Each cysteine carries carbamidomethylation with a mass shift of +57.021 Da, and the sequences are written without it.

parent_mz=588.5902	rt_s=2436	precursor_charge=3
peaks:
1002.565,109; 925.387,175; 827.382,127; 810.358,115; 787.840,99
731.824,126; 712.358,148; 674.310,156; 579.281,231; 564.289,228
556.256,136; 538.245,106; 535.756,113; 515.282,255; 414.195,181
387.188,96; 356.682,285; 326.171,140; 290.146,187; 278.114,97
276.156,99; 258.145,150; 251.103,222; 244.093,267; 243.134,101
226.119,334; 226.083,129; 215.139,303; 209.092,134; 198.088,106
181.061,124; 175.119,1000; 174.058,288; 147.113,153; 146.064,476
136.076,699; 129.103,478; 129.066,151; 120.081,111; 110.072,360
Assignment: (ac)-MQDYNKDDMSYRR, firm, 99%
Mods: acetylation on the N-terminus; Molecular formula: C72H110N22O26S2; Bond coverage: 7 of 12; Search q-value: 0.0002; From protein: LIM domain only 7 (Lmo7, A0AAQ4VMW3); Taxon: Mus musculus; Precursor neutral mass: 1762.749 Da
Annotation: y1 (175.12), imm(Y) (136.08), a1 (146.06), b1 (174.06), y5²⁺ (356.68), int QD (244.09), y4-NH3 (564.29), int SY (251.10), y6²⁺ (414.20), y7-NH3 (925.39), y10²⁺ (674.31), y5 (712.36), y6 (827.38), y11²⁺ (731.82), y6-NH3 (810.36), y8²⁺ (535.76), int MSYR (538.25), int YN (278.11)

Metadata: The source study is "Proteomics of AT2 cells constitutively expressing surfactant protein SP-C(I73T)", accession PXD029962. Biological source: Mus musculus. Sample details: strain: C57BL/6J; material: isolated lung alveolar type 2 cells; genotype: Sftpc I73T knock-in (I73T/CreERT). Proteolytic enzyme: trypsin. Spectra from Q Exactive HF, fragmentation method HCD.